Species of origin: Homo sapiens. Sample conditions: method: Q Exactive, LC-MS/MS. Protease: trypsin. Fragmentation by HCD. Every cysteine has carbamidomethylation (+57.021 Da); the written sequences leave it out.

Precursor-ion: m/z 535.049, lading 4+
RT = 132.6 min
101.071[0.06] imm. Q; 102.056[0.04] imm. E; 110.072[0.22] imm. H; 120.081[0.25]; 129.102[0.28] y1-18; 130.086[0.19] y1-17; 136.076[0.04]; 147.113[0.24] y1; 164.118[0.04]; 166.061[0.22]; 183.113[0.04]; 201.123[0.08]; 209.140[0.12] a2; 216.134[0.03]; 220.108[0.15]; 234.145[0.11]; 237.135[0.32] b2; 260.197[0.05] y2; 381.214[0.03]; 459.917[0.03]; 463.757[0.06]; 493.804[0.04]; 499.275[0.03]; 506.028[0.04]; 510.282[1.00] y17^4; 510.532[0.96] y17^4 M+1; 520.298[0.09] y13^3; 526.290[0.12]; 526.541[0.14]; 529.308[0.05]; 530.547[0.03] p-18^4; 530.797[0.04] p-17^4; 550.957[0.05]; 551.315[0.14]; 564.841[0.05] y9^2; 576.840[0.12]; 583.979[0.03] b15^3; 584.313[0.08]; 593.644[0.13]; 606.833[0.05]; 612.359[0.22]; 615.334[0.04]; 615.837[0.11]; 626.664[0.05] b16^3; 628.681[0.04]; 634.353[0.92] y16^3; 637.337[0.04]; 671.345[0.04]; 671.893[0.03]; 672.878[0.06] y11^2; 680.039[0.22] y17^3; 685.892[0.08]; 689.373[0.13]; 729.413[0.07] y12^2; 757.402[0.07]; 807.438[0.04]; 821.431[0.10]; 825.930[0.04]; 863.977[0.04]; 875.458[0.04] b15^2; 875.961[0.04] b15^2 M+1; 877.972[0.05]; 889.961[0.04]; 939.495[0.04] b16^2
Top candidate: VHGERTISETIERLQQLK (0.99)
PTMs: none; Calculated mass: 2136.1651 Da; Backbone bonds with an ion: 9 of 17; Organism: Homo sapiens